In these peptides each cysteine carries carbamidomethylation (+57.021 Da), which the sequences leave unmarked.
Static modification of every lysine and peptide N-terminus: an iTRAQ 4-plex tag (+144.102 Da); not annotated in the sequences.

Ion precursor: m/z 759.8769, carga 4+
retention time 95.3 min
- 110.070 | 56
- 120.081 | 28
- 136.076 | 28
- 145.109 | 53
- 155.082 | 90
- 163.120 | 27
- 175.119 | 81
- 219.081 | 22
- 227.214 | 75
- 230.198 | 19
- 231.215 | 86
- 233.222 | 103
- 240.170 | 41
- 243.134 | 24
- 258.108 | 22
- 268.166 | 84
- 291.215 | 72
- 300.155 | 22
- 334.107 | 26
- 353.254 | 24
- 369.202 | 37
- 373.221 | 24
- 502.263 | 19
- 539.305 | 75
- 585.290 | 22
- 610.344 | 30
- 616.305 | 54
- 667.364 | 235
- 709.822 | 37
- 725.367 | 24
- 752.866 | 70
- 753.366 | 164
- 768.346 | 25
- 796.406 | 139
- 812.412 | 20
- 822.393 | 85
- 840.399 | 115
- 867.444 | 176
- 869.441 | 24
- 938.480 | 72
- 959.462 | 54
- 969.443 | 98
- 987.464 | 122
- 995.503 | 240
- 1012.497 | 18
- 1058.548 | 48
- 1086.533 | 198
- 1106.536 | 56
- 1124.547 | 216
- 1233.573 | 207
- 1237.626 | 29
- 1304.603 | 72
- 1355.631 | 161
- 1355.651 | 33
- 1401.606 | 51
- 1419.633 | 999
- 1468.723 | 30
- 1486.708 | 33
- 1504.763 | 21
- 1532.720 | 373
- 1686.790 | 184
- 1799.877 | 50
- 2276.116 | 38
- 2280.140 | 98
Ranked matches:
* IDENHSFVM(ox)ADIPGLIEGAAEGAGLGHR (prob. 99%)
Elemental formula: C128[13C]3H206N37[15N]O43S
Calculated mass: 3035.4893 Da
Share of listed intensity explained: 81%
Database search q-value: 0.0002
Protein match: GTPase Obg (obg, Q5F5D9)
Protein positions: 203-230
Precursor neutral mass: 3035.478 Da
Peak labels: 110.070 imm(H) | 120.081 imm(F) | 145.109 tag ion | 155.082 PG internal | 175.119 y1 | 219.081 M(ox)A internal | 230.198 a1 | 243.134 IE internal | 258.108 EGA internal | 268.166 IPG internal | 300.155 ADI internal | 334.107 M(ox)AD internal | 369.202 y3 | 373.221 b2 | 502.263 b3 | 539.305 y5 | 610.344 y6 | 616.305 b4 | 667.364 y7 | 725.367 a5 | 753.366 b5 | 796.406 y8 | 822.393 b6-18 | 840.399 b6 | 867.444 y9 | 938.480 y10 | 987.464 b7 | 995.503 y11 | 1012.497 b17-18(2+) | 1086.533 b8 | 1106.536 y12-18 | 1124.547 y12 | 1233.573 b9 | 1237.626 y13 | 1304.603 b10 | 1355.631 b11-64 | 1419.633 b11 | 1468.723 b12-64 | 1532.720 b12 | 1686.790 b14 | 1799.877 b15

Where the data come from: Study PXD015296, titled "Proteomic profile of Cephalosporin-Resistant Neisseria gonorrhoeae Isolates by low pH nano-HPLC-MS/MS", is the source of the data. Sample: Neisseria gonorrhoeae. Recorded for this sample: material: cells; medium: GC agar; time: 20 h growth; extract: whole-cell lysate, tryptic peptides; itraq channels: reference strain ATCC 49226 (114) and three cephalosporin-resistant clinical isolates (115, 116, 117). Proteins were subjected to digestion with trypsin. Mass spectrometer: Q Exactive.